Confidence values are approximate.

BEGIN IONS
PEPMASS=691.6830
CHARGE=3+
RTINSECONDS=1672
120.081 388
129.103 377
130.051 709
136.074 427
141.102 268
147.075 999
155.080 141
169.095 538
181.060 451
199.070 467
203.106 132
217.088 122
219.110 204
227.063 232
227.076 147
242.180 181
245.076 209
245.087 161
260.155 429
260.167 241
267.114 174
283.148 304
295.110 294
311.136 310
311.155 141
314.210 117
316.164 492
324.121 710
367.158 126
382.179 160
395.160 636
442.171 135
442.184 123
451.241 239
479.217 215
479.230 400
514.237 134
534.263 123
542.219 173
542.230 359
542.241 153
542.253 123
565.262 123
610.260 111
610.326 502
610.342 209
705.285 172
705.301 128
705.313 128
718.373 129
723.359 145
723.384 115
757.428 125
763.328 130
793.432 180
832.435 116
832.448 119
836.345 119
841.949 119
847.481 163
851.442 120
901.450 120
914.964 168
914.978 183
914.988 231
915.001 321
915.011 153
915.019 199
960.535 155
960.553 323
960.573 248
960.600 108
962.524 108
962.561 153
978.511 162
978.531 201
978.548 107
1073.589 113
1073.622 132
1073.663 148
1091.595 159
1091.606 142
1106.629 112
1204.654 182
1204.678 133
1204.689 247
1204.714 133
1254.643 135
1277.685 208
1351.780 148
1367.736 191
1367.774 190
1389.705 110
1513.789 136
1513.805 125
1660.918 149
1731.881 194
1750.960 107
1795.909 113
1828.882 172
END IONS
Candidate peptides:
1. EDPAFYMLKGKLQYELQ [secure, 99%]
PTMs: none
Formula: C96H145N21O28S
Theoretical neutral mass: 2072.0289 Da
Mass error: -0.8 ppm
Precursor neutral mass: 2072.027 Da
Matched peaks:
- immonium F, 120.081
- y1-NH3, 130.051
- immonium Y, 136.074
- y1, 147.075
- a2, 217.088
- b2-H2O, 227.063
- b2, 245.076
- y2, 260.155
- int. PAF, 316.164
- b3-H2O, 324.121
- int. AFY, 382.179
- b4-H2O, 395.160
- int. FYM, 442.184
- int. PAFY, 479.230
- y4-H2O, 534.263
- b5-H2O, 542.230
- int. PAFYM, 610.260
- y15 3+, 610.326
- y10 2+, 610.342
- b6-H2O, 705.285
- int. PAFYML, 723.359
- y12 2+, 757.428
- y6, 793.432
- b7-H2O, 836.345
- y15 2+, 914.988
- y8-H2O, 960.535
- y8, 978.531
- y9, 1106.629
- y12, 1513.805
- y13, 1660.918
- y14, 1731.881
- b15-H2O, 1795.909

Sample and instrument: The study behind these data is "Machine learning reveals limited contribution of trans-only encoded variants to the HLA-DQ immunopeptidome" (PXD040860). The origin of the sample is Homo sapiens. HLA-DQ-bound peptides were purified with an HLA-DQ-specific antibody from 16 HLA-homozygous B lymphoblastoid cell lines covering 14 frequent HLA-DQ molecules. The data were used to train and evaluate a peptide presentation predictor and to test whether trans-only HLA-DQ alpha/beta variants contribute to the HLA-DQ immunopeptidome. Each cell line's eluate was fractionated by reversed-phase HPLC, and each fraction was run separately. Sample details: run type: fraction series; strain: IHW09004; material: HLA-homozygous B lymphoblastoid cells; medium: RPMI with 15% fetal bovine serum and sodium pyruvate; extract: HLA-DQ-bound peptides (SPVL3 antibody affinity eluate); fraction: RP-HPLC fraction 24. Keep in mind that nobody digested this sample with a protease before measuring it. The mass spectrometer used for acquisition was TripleTOF 5600.